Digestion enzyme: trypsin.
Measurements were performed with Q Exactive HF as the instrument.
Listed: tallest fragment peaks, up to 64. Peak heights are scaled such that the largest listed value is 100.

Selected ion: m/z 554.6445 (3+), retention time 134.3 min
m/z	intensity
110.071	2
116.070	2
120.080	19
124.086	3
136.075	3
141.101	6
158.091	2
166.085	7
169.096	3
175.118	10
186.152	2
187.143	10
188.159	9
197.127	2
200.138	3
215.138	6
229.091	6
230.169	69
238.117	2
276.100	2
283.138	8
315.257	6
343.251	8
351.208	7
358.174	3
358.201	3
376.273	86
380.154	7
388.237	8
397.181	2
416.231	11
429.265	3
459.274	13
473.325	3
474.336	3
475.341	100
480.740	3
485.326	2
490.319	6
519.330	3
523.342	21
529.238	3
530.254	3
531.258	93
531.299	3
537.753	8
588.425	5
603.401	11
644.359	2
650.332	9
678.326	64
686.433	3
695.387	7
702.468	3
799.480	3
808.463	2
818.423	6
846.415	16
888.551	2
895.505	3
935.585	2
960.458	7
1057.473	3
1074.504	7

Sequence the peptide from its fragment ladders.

Precursor m/z 554.6445 at 3+ works out to 1660.912 Da neutral mass.

Start at 19.018 (water plus a proton) and follow the y series from the C-terminus:
y1 376.273: +357.255 = K(+229.16)
y2 475.341: +99.068 = V
y3 588.425: +113.084 = L/I
y4 702.468: +114.043 = N
The last y ion falls 959.45 short of MH+, which corresponds to a gap that this step does not resolve

The b series is read from the N-terminus and starts from a proton (1.007):
b(n) 416.231: +415.224 = a gap (could be W, or A + D, or E + G, after taking off the terminal +229.16, in either order)
b(n) 531.258: +115.027 = D
b(n) 678.326: +147.068 = F
b(n) 846.415: +168.089 = a gap (could be A + P, in either order)
b(n) 960.458: +114.043 = N
b(n) 1074.504: +114.046 = N
Subtract the last b ion from the whole peptide (MH+, less water): 569.40 = a gap that this step does not resolve

That gives [gap 415.224]DF[gap 168.089]NNLVK(+229.16); these steps do not settle the rest. I and L are not distinguished.

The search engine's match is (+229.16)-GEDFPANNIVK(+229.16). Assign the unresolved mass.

The gap of 415.224 is (+229.16)-GE, calculated 415.227.
The gap of 168.089 is PA, calculated 168.090.
Peptide mass: 1660.919 Da (calculated).

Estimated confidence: almost certain, 99%
Peak annotations: 120.080 (immonium F), 141.101 (PA-28 internal), 169.096 (PA internal), 229.091 (NN internal), 230.169 (tag ion), 283.138 (PAN internal), 376.273 (y1), 388.237 (a2), 397.181 (PANN internal), 416.231 (b2), 475.341 (y2), 531.258 (b3), 588.425 (y3), 650.332 (a4), 678.326 (b4), 702.468 (y4), 799.480 (y5-17), 818.423 (a6), 846.415 (b6), 960.458 (b7), 1057.473 (b8-17), 1074.504 (b8)